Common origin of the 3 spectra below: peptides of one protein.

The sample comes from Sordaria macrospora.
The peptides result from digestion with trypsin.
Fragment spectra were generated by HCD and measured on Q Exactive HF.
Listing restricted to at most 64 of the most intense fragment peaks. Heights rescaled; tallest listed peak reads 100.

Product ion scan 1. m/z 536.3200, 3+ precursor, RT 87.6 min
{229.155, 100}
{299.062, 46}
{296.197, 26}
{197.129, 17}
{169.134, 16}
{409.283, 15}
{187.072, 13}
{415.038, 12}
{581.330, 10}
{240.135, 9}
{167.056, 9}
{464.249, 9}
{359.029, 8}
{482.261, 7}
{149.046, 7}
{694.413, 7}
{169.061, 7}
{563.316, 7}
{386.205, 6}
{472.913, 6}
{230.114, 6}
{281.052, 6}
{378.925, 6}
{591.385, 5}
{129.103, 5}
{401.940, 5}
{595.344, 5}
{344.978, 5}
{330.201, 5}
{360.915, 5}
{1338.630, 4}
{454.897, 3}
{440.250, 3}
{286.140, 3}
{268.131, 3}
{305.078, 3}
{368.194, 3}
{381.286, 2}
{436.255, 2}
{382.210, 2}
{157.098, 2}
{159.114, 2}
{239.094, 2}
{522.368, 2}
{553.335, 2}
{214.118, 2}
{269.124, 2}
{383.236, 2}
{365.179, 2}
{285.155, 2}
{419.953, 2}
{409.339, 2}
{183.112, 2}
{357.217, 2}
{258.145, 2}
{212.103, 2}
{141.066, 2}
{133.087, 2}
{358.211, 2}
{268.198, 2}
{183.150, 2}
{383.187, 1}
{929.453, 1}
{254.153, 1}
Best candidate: EGVPVVLISVGVGATPL (99%)
Fragment matches: {"169.061": "b2-H2O", "187.072": "b2", "212.103": "int GAT-H2O", "214.118": "int GVG", "229.155": "y2", "230.114": "int GAT", "254.153": "int GVP", "258.145": "a3", "268.131": "b3-H2O", "285.155": "int GVGA", "286.140": "b3", "296.197": "int VPV", "330.201": "y3", "365.179": "b4-H2O", "409.283": "int PVVL", "440.250": "y5-H2O", "464.249": "b5-H2O", "482.261": "b5", "522.368": "int PVVLI", "553.335": "a6", "563.316": "b6-H2O", "581.330": "b6", "694.413": "b7"}

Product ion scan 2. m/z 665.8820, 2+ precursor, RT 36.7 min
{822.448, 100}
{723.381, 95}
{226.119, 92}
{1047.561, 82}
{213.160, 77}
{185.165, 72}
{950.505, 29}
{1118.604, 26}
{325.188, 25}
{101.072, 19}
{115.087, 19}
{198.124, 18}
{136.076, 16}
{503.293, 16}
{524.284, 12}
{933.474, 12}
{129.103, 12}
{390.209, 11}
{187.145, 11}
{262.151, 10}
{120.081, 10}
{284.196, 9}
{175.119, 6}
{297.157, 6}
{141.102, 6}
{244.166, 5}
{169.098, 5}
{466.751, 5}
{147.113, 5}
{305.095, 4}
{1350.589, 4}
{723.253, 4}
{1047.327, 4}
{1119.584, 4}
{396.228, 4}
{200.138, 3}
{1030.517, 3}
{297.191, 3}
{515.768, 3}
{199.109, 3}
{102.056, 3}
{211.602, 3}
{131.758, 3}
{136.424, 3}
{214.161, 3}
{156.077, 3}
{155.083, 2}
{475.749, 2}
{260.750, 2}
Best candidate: VLAPQVGYLQSR (99%)
Fragment matches: {"101.072": "imm Q", "136.076": "imm Y", "141.102": "int AP-CO", "169.098": "int AP", "175.119": "y1", "185.165": "a2", "198.124": "int PQ-CO", "213.160": "b2", "226.119": "int PQ", "262.151": "y2", "284.196": "b3", "297.157": "int APQ", "325.188": "int PQV", "390.209": "y3", "396.228": "int APQV", "466.751": "y8-H2O 2+", "503.293": "y4", "515.768": "y9-NH3 2+", "524.284": "y9 2+", "723.381": "y6", "822.448": "y7", "933.474": "y8-NH3", "950.505": "y8", "1047.561": "y9", "1118.604": "y10"}

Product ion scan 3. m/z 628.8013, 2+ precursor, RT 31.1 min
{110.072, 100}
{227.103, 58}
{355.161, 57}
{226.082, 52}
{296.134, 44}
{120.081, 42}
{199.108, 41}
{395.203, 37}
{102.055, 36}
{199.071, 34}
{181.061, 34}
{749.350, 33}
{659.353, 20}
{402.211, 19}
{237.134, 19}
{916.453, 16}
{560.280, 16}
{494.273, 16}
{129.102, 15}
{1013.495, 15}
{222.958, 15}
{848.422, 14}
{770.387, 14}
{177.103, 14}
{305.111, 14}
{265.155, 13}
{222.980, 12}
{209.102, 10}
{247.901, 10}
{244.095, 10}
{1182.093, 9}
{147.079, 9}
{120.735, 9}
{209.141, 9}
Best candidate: ENPEQVSAHVF (99%)
Fragment matches: {"102.055": "a1", "110.072": "imm H", "120.081": "imm F", "199.108": "int PE-CO", "209.102": "int AH", "209.141": "int HV-CO", "226.082": "b2-H2O", "227.103": "int PE", "237.134": "int HV", "244.095": "b2", "265.155": "y2", "296.134": "int SAH", "355.161": "int PEQ", "395.203": "int VSAH", "402.211": "y3", "560.280": "y5", "659.353": "y6", "770.387": "y7-NH3", "916.453": "y8", "1013.495": "y9"}

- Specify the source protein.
  nitric oxide dioxygenase (SMACR_05696, A0A8S8ZP45).

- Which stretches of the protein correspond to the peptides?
  VLAPQVGYLQSR (195-206), EGVPVVLISVGVGATPL (273-289), ENPEQVSAHVF (329-339).

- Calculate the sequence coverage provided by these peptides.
  They account for 40 of the protein's 419 residues (10%).